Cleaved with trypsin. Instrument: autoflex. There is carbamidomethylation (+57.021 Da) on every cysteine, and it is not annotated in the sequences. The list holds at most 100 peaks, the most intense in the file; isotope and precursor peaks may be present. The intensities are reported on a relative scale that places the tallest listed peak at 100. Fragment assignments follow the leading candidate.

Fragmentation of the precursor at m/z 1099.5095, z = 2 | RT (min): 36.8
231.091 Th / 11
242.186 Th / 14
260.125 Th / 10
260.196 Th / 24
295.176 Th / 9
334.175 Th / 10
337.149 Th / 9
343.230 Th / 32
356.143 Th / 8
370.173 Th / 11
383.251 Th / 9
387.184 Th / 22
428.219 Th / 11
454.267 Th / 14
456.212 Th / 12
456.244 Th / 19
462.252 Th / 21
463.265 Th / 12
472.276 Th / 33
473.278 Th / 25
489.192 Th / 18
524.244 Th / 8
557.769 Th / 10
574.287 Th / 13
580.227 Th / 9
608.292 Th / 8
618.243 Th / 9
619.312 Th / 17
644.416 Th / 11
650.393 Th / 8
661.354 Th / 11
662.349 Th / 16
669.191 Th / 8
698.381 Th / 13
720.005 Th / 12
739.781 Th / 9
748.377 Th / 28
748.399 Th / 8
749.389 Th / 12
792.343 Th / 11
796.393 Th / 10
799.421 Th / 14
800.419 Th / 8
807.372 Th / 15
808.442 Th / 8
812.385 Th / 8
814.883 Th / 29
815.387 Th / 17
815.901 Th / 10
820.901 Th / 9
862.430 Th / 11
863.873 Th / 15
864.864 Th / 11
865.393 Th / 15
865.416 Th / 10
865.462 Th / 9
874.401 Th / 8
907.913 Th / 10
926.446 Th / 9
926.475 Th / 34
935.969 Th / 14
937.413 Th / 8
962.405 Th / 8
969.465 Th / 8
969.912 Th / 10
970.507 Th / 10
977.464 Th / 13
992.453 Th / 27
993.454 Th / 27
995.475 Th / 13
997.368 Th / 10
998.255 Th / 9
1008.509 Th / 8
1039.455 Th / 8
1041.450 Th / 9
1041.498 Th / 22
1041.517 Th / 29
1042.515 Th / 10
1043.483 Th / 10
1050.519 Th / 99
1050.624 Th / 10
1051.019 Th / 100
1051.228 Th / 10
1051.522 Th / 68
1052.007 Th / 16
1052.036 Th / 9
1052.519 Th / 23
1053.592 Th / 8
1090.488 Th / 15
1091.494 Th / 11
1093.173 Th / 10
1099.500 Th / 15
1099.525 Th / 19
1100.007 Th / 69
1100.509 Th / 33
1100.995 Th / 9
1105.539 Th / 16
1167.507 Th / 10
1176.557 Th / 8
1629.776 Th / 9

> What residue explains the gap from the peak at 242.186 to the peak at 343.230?
The gap comes to 101.044. The residue that fits is threonine (T), residue mass 101.048.

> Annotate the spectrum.
260.20 y2 +LK, 462.25 y4 +SD, 661.35 y6 +AQ, 748.38 y7 +S, 992.45 y9 +ED, 1105.54 y10 +I, 863.87 y15++, 242.19 b2 +LK, 343.23 b3 +T, 472.28 b4 +E, 698.38 b6 +PE, 926.48 b8 +EV, 969.91 b17++, 814.88 y15-H3PO4++, 454.27 b4-H2O, 619.31 b11-H3PO4++, 977.46 b18-H3PO4++, 1050.52 p-H3PO4++, 1090.49 p-H2O++, 1099.50 p++, 356.14 internal EPE, 456.24 internal KTEP, 815.39 y15-H3PO4++ iso1, 993.45 y9 iso1, 1051.02 p-H3PO4++ iso1, 1051.52 p-H3PO4++ iso2

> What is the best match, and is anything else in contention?
LKTEPEEVS(+79.97)IEDSAQSDLK [high, 99%]

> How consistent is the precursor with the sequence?
Error in ppm: +0.2 (calculated m/z 1099.5092).

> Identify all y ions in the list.
y2, y4, y6, y7, y9, y10 and y15.